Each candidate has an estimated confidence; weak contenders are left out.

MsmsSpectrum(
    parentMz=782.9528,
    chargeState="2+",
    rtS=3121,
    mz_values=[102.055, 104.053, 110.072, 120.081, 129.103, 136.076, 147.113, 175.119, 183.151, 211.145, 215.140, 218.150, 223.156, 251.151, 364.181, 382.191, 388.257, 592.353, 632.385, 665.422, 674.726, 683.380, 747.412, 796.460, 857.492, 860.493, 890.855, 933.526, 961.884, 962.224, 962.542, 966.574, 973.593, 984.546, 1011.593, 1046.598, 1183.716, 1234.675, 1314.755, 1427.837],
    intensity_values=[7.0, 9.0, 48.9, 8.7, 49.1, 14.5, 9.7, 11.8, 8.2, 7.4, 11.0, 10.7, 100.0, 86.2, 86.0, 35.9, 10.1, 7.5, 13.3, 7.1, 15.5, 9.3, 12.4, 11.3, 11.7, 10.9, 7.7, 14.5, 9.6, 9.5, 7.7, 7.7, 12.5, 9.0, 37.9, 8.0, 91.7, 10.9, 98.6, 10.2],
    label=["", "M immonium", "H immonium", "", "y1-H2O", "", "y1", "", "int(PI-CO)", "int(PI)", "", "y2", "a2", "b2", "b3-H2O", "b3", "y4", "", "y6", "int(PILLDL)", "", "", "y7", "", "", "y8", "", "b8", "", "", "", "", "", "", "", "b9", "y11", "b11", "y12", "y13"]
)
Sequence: HIMPILLDLMGLAK (0.99)
Mods: none
Molecular formula: C72H125N17O17S2
Monoisotopic mass: 1563.8881 Da
Matched intensity: 78%
Cleavages seen: 11 of 13
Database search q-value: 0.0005
From protein: 2,3-bisphosphoglycerate-independent phosphoglycerate mutase (apgM, Q6LXB3)
Protein positions: 389-402
Protein's organism: Methanococcus maripaludis
Neutral mass: 1563.891 Da
Peptide ends: one end was not made by the enzyme
Order not fixed by the main ion series: P4-L6

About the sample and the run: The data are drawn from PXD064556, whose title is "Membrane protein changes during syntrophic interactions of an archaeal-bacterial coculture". Organisms in this study: Nitratidesulfovibrio vulgaris str. Hildenborough and Methanococcus maripaludis S2. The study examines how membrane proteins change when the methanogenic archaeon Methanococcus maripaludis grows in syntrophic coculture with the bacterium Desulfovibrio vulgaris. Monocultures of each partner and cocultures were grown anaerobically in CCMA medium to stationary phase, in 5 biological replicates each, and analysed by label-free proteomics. The sample: treatment: monoculture; material: whole cells; medium: CCMA medium, anaerobic, 37 °C; time: stationary phase. The proteins had been digested by trypsin. MS instrument: Orbitrap Exploris 480 | fragmentation: HCD.